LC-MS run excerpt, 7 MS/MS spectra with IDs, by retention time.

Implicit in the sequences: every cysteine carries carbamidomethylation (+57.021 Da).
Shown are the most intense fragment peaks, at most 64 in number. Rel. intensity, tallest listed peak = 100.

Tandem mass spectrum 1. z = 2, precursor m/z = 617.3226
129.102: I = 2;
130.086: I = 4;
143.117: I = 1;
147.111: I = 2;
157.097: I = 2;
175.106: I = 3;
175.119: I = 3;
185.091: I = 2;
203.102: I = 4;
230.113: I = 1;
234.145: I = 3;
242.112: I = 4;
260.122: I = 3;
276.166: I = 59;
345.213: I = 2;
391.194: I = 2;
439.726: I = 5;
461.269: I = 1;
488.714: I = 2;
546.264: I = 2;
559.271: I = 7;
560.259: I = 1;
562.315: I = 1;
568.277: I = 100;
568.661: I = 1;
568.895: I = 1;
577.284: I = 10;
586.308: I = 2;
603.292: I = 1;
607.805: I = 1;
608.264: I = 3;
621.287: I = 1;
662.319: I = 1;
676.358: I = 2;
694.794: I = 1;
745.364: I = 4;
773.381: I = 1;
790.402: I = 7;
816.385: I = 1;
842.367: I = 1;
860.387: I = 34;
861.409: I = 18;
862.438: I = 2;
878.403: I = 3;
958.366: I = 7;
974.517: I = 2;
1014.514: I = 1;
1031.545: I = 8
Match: TTGLANNTQVSK - 0.90
Modifications: none | Monoisotopic mass: 1232.6361 Da | Mass error: -4.4 ppm | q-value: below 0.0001 | Precursor neutral mass: 1232.631 Da
Peak annotations: 147.111 y1 | 234.145 y2 | 461.269 y4 | 562.315 y5 | 676.358 y6 | 790.402 y7 | 974.517 y9 | 1031.545 y10 | 203.102 b2 | 260.122 b3 | 773.381 b8 | 129.102 y1-H2O | 130.086 y1-NH3 | 1014.514 y10-NH3 | 185.091 b2-H2O | 242.112 b3-H2O | 175.106 a2

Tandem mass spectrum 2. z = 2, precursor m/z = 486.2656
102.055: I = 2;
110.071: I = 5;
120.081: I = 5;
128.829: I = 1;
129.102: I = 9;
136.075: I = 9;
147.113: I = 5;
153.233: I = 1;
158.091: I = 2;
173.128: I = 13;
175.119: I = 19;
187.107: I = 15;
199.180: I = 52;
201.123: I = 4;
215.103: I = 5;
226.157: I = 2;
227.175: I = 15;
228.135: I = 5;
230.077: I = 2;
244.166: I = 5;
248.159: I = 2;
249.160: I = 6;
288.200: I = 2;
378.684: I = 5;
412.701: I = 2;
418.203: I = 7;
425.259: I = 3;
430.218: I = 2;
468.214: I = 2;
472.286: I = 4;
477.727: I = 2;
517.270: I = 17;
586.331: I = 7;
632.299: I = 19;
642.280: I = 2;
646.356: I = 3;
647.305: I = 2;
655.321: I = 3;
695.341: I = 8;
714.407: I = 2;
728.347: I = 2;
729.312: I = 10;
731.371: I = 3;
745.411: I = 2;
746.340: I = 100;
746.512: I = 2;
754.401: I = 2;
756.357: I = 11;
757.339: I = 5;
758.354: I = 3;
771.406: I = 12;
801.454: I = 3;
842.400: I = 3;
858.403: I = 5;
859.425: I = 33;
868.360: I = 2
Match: SLGQNPSLR - 0.90
Modifications: none | Monoisotopic mass: 970.5196 Da | Mass error: -3.0 ppm | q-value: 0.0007 | Precursor neutral mass: 970.517 Da
Peak annotations: 175.119 y1 | 288.200 y2 | 472.286 y4 | 586.331 y5 | 771.406 y7 | 201.123 b2 | 158.091 y1-NH3 | 228.135 y4-NH3^2+ | 173.128 a2
Another precursor seems to contribute: ILNDVQDR (2+, m/z 486.76): 227.175 b2 | 418.203 y3 | 517.270 y4 | 632.299 y5 | 746.340 y6 | 859.425 y7

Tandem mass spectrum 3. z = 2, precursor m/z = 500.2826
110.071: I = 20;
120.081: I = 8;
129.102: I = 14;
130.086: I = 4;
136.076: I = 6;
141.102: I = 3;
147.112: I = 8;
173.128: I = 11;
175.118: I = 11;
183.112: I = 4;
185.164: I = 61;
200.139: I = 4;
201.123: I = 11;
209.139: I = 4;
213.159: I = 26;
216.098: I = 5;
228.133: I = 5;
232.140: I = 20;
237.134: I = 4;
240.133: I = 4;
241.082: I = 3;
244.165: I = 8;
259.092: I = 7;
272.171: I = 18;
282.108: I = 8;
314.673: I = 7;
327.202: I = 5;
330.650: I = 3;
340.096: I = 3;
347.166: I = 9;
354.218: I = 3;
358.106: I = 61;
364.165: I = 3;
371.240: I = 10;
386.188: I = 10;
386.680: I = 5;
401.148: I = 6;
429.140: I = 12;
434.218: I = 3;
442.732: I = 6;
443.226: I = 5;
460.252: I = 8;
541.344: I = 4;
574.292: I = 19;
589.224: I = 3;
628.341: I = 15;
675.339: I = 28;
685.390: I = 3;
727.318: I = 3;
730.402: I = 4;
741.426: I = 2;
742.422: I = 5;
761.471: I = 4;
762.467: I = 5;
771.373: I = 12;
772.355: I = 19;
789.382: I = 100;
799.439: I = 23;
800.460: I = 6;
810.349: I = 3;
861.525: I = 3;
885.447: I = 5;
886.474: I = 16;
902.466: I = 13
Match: LSGGGSGIPVR - 0.90
Modifications: none | Monoisotopic mass: 998.5509 Da | Mass error: -0.2 ppm | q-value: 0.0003 | Precursor neutral mass: 998.551 Da
Peak annotations: 175.118 y1 | 371.240 y3 | 541.344 y5 | 742.422 y8 | 799.439 y9 | 886.474 y10 | 201.123 b2 | 183.112 b2-H2O | 240.133 b3-H2O | 173.128 a2

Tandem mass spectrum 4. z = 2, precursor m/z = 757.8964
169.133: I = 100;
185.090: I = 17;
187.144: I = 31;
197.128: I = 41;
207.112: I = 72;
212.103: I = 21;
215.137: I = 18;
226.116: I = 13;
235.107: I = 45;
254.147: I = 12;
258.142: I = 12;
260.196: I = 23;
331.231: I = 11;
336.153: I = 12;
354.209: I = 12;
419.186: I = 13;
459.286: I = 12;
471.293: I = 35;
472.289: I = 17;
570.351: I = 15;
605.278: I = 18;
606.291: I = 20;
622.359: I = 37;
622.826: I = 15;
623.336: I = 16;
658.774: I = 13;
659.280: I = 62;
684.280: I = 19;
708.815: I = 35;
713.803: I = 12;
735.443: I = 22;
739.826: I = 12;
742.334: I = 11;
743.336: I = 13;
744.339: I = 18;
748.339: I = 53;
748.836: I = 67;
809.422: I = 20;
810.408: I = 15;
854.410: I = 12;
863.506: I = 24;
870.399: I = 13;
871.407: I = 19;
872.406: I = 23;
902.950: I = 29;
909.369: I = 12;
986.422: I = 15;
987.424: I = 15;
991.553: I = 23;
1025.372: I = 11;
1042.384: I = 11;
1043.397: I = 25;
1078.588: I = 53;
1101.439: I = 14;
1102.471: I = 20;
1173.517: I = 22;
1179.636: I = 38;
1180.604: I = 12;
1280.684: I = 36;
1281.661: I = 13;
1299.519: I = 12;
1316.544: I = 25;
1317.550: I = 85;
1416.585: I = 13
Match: AYTTSQQIYQAIK - 0.99
Modifications: none | Monoisotopic mass: 1513.7777 Da | Mass error: +0.4 ppm | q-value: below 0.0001 | Precursor neutral mass: 1513.778 Da
Peak annotations: 260.196 y2 | 331.231 y3 | 459.286 y4 | 622.359 y5 | 735.443 y6 | 863.506 y7 | 991.553 y8 | 1078.588 y9 | 1179.636 y10 | 1280.684 y11 | 235.107 b2 | 336.153 b3 | 419.186 b4-H2O | 207.112 a2

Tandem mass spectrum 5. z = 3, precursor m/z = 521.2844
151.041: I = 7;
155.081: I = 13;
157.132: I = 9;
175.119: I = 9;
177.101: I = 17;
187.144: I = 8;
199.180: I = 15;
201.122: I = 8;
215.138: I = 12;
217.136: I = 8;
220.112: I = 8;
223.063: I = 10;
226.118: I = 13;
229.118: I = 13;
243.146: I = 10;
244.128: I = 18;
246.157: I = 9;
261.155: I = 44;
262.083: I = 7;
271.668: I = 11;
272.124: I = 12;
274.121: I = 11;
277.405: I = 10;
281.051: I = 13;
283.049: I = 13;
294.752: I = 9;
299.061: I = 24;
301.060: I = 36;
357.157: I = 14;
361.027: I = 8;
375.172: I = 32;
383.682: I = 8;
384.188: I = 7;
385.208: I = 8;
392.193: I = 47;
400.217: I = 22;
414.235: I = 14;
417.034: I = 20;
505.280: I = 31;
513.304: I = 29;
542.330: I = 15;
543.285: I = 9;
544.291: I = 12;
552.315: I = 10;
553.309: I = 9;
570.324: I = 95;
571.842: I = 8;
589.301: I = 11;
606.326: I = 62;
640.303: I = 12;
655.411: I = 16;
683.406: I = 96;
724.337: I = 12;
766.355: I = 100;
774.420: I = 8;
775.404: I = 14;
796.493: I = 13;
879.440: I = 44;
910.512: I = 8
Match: GLKDGVILCTLMNK - 0.99
Modifications: only the fixed ones | Monoisotopic mass: 1560.8368 Da | Mass error: -3.5 ppm | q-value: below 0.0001 | Precursor neutral mass: 1560.831 Da
Peak annotations: 261.155 y2 | 392.193 y3 | 505.280 y4 | 606.326 y5 | 766.355 y6 | 383.682 y6^2+ | 879.440 y7 | 414.235 b4 | 570.324 b6 | 683.406 b7 | 796.493 b8 | 243.146 y2-H2O | 244.128 y2-NH3 | 375.172 y3-NH3 | 589.301 y5-NH3 | 552.315 b6-H2O | 542.330 a6 | 655.411 a7 | 187.144 internal-TL-CO | 215.138 internal-TL | 262.083 internal-CT | 272.124 internal-DGV | 274.121 internal-LC | 385.208 internal-DGVI | 400.217 internal-KDGV

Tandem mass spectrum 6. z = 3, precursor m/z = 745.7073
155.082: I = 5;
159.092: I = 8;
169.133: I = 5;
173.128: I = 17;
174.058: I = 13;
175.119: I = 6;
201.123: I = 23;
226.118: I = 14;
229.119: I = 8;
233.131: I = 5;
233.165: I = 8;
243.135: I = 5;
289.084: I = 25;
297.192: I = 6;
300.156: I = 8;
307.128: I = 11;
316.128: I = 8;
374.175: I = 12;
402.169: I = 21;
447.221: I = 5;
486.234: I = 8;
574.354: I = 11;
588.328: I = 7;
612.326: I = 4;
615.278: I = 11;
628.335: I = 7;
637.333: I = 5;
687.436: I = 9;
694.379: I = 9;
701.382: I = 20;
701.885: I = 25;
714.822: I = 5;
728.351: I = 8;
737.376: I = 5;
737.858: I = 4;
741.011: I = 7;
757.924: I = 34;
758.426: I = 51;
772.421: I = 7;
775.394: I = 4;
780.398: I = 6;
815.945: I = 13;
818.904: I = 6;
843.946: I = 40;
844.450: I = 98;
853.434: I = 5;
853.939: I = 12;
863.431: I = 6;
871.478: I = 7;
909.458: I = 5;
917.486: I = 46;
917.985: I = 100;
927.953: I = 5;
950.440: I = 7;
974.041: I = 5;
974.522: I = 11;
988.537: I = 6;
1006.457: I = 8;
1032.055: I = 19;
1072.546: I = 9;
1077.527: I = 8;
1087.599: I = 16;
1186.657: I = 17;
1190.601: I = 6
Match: [+42.0106]-MDLFGDLPEPERAPRPPAGK - 0.90
Modifications: acetylation on the N-terminus | Monoisotopic mass: 2234.1154 Da | Mass error: -6.8 ppm | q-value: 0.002 | Precursor neutral mass: 2234.100 Da
Peak annotations: 588.328 y11^2+ | 701.382 y13^2+ | 757.924 y14^2+ | 843.946 y16^2+ | 917.486 y17^2+ | 174.058 b1 | 289.084 b2 | 402.169 b3 | 374.175 a3 | 226.118 internal-PAG | 701.885 y13^2+ M+1 | 758.426 y14^2+ M+1 | 917.985 y17^2+ M+1

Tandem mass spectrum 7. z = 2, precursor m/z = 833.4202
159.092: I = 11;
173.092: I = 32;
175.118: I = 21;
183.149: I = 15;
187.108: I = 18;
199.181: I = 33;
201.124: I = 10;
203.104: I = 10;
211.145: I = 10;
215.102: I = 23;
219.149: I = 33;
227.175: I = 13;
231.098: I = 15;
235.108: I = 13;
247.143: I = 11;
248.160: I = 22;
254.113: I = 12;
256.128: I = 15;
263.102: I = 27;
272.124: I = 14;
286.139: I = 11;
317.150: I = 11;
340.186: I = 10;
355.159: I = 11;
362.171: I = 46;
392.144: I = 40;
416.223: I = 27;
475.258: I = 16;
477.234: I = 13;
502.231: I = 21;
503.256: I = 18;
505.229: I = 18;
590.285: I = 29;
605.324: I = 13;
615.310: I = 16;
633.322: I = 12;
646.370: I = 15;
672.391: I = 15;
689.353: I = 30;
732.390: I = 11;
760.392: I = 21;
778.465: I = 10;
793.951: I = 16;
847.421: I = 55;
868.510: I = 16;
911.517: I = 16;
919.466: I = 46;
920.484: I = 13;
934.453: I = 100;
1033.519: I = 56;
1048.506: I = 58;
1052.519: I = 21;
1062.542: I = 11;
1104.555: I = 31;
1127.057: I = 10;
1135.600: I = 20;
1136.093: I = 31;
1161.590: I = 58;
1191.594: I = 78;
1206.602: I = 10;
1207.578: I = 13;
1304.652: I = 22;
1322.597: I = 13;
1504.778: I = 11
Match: DVFLSAVSSAVSSPGSR - 0.99
Modifications: none | Monoisotopic mass: 1664.8370 Da | Mass error: -6.7 ppm | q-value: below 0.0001 | Precursor neutral mass: 1664.826 Da
Peak annotations: 175.118 y1 | 416.223 y4 | 503.256 y5 | 590.285 y6 | 689.353 y7 | 760.392 y8 | 847.421 y9 | 934.453 y10 | 1033.519 y11 | 1104.555 y12 | 1191.594 y13 | 215.102 b2 | 362.171 b3 | 475.258 b4 | 633.322 b6 | 732.390 b7 | 615.310 b6-H2O | 187.108 a2 | 605.324 a6 | 201.124 internal-LS | 219.149 internal-VF-CO | 247.143 internal-VF | 254.113 internal-SSP-H2O | 272.124 internal-SSP
Another precursor seems to contribute: FDEILEASDGIMVAR (2+, m/z 833.40): 263.102 b2 | 392.144 b3 | 505.229 b4 | 646.370 y6 | 919.466 y9 | 1048.506 y10 | 1161.590 y11

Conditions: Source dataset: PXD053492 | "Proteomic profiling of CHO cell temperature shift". Sample from Cricetulus griseus. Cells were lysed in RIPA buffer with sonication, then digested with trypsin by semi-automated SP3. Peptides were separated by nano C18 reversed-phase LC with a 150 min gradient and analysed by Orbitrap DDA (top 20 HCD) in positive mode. The sample: strain: CHO-K1 (monoclonal antibody producing); material: cells; medium: SFM-II; treatment: 37 °C (no shift). Cleavage enzyme: trypsin. Instrument: Orbitrap Eclipse; fragmentation: HCD.